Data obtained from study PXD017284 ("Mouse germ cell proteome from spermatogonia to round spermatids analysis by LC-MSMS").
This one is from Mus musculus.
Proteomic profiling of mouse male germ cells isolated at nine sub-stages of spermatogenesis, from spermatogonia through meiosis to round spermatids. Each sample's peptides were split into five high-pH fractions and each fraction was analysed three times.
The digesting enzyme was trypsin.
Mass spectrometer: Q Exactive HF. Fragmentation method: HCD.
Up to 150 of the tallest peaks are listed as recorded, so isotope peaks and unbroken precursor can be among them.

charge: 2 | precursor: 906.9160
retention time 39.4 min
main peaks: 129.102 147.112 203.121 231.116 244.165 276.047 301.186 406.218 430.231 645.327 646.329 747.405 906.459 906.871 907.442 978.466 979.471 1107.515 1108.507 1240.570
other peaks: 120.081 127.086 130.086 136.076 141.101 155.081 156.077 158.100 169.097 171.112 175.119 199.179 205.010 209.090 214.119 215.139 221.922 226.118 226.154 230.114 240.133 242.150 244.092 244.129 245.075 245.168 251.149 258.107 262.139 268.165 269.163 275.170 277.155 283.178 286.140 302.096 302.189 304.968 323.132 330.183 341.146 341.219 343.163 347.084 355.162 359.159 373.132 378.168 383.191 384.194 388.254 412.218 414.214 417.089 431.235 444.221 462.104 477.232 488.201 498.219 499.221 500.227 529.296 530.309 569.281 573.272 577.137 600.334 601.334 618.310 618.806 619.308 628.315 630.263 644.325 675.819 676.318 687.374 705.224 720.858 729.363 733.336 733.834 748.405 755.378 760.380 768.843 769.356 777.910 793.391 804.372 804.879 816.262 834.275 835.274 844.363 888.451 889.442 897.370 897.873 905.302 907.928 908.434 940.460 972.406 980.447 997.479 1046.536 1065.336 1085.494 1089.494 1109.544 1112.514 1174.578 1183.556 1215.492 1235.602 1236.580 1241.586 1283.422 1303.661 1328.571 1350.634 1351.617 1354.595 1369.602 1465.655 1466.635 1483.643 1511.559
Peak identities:
- y1 +H, 156.077
- y2 +I, 269.163
- y3 +H, 406.218
- y4 +Y, 569.281
- y6 +SV, 755.378
- y8 +GQ, 940.460
- y9 +G, 997.479
- y10 +D, 1112.514
- y11 +A, 1183.556
- y12 +G, 1240.570
- y13 +E, 1369.602
- y14 +N, 1483.643
- b2 +MV, 231.116
- b3 +V, 330.183
- b4 +N, 444.221
- b5 +E, 573.272
- y2-H2O, 251.149
- y9-NH3, 980.447
- y13-H2O, 1351.617
- y14-H2O, 1465.655
- y14-NH3, 1466.635
- y14-H2O++, 733.336
- a2, 203.121
- internal GAD, 244.092
- internal EGA, 258.107
- internal VNE, 343.163
- internal EGAD, 373.132
- internal YHI, 414.214
- imm. Y, 136.076
- y14-H2O++ M+1, 733.834
Peptide call: MVVNEGADGGQSVYHIH
Conf.: 99%
Calculated monoisotopic mass: 1811.8261 Da
Precursor error: -4.8 ppm
Explained intensity: 19%
Backbone bonds with an ion: 13 of 16
Cleavage: one end was not made by the enzyme